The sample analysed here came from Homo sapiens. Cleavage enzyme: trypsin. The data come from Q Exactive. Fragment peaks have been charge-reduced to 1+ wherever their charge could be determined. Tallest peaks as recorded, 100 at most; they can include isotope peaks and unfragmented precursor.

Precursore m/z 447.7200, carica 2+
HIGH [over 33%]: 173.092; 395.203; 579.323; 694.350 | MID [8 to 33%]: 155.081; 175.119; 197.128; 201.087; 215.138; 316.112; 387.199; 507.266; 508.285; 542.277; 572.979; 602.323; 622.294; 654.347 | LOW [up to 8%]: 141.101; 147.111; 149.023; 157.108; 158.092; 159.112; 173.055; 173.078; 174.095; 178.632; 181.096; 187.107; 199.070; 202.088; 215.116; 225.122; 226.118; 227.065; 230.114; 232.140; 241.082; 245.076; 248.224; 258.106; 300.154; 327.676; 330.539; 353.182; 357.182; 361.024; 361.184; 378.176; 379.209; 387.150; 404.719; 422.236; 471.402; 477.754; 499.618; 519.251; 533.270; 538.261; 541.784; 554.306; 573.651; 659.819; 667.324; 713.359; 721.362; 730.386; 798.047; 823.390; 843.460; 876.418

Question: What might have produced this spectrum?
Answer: AEDAIYGR
ID confidence: secure, 99%

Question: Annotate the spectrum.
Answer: 157.108 y_1-H2O, 158.092 y_1-NH3, 173.092 a_2, 174.095 a_2 13C, 175.119 y_1, 201.087 b_2, 202.088 b_2 13C, 215.116 y_2-NH3, 227.065 int ED-H2O, 232.140 y_2, 245.076 int ED, 300.154 int DAI, 316.112 b_3, 378.176 y_3-NH3, 387.150 b_4, 395.203 y_3, 508.285 y_4, 579.323 y_5, 694.350 y_6, 823.390 y_7

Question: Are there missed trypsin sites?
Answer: None present.